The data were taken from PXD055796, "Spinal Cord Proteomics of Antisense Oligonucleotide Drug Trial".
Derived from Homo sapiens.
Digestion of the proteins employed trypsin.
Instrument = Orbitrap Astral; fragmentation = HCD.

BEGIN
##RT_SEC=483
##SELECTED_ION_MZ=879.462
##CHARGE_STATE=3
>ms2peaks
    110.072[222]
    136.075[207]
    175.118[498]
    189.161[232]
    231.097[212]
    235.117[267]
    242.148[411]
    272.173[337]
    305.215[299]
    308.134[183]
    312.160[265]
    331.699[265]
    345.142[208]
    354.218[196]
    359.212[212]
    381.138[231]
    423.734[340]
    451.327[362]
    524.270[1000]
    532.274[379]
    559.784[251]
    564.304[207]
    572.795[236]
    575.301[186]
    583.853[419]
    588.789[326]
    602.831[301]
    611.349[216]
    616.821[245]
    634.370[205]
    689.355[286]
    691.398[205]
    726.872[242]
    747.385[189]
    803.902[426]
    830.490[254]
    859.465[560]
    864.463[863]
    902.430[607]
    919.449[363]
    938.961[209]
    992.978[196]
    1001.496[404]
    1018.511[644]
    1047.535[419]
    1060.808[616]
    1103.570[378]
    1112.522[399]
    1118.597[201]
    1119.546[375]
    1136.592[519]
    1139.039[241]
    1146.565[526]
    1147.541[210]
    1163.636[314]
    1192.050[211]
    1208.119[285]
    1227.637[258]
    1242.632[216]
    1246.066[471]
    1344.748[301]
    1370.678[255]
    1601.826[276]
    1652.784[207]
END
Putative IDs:
1. [+304.2071]-SLETENSALQLQVTER[+0.9840]EEVR (40%)
Precursor neutral mass: 2635.364 Da
Fragment assignments: 175.118 y1, 532.274 y4, 689.355 y5, 919.449 y7, 1018.511 y8, 1146.565 y9, 634.370 b3, 864.463 b5, 1136.592 b8, 902.430 y7-NH3, 1001.496 y8-NH3, 1242.632 y10-NH3, 1370.678 y11-NH3, 1047.535 b7-H2O, 1119.546 b8-NH3, 1601.826 b12-NH3, 305.215 cleaved tag